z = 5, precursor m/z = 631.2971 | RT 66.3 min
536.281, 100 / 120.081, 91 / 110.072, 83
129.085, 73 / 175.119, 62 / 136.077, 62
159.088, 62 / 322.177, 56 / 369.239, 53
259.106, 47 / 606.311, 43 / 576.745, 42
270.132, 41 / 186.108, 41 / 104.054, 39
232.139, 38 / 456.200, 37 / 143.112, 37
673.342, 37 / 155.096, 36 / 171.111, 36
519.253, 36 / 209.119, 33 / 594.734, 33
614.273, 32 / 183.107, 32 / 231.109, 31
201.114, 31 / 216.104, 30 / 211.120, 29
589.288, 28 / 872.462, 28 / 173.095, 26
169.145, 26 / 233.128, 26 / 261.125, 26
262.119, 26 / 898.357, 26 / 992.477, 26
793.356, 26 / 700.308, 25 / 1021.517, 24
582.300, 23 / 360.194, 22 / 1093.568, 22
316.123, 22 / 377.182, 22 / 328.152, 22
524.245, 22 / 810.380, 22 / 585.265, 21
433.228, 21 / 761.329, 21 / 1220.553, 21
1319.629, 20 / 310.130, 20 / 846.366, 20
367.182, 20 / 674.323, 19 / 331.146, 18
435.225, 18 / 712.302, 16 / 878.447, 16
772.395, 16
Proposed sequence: VAGASSPWGDDKEFPVSAEETGYVHPYTR (0.60)
Neutral mass: 3151.449 Da
Labelled peaks: y1 175.119, y4 536.281, y5 673.342, y6 772.395, y8 992.477, b2 171.111, y4-17 519.253, immonium H 110.072, immonium F 120.081, immonium Y 136.077, immonium W 159.088

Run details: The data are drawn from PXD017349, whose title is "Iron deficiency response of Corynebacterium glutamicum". The sample material stems from Corynebacterium glutamicum ATCC 13032. Experimental condition: strain: ATCC 13032; genotype: wild type; material: cells; medium: glucose minimal medium; time: late exponential phase; treatment: regular iron; dose: 36 µM iron. Digestion enzyme: trypsin. MS used: TripleTOF 6600.